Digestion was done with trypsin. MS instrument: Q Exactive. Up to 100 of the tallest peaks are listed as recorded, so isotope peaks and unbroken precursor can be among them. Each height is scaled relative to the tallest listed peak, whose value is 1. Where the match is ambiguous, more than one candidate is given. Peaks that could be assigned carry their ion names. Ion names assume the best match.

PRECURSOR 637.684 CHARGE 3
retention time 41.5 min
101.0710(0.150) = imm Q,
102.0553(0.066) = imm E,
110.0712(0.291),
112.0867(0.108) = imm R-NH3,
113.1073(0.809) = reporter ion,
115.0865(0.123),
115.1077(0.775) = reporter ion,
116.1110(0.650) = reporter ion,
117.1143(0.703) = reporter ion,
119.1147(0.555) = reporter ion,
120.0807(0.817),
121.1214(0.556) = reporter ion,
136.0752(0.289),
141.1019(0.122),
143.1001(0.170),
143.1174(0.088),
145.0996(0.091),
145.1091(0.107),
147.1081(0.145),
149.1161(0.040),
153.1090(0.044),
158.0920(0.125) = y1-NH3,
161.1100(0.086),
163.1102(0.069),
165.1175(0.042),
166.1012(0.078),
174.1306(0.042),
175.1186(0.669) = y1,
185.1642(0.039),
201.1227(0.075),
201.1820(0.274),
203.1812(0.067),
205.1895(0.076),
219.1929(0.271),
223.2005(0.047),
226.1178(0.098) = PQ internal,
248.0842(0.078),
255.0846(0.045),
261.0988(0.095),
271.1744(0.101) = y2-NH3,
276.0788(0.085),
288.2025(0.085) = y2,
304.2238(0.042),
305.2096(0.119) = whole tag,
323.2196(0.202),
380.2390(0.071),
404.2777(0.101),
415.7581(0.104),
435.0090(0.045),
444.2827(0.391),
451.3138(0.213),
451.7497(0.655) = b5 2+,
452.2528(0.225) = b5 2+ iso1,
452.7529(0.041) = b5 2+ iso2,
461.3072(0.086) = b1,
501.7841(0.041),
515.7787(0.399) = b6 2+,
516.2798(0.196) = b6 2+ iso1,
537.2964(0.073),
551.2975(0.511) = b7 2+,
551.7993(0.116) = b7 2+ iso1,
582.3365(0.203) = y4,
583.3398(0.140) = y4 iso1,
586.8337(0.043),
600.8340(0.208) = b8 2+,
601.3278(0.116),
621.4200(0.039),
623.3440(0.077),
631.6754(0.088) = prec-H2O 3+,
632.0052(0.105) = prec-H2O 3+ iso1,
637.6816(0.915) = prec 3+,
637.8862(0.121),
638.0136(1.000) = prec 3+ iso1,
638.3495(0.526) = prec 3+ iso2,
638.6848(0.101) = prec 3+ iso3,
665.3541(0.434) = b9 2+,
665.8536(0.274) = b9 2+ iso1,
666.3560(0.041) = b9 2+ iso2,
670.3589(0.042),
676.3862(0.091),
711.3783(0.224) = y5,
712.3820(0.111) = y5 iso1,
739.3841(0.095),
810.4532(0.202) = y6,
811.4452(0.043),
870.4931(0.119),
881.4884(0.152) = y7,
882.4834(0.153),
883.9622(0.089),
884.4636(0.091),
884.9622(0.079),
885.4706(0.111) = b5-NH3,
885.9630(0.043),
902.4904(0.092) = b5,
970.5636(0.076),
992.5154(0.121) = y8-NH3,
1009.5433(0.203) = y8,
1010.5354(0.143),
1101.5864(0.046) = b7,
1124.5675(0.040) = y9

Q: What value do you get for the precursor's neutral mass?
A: M = (m/z − 1.00728) × 3 = 1910.030 Da.

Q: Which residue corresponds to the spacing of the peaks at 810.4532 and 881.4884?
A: The gap equals 71.0352 and corresponds to alanine (A), which has a residue mass of 71.0371.

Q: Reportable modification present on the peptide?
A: Yes - an iTRAQ 8-plex tag on the N-terminus.

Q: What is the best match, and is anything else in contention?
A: {"(itraq8)-RPQTDQAVEFFIR": 0.99}

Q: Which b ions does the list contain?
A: b1, b5, b6, b7, b8 and b9.

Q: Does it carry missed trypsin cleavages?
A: Zero missed sites.

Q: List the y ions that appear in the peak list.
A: y1, y2, y4, y5, y6, y7, y8 and y9.

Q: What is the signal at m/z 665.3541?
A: Ion: b9 2+. m/z: 665.3541. Corresponds to the first 9 residues (RPQTDQAVE), charge 2+.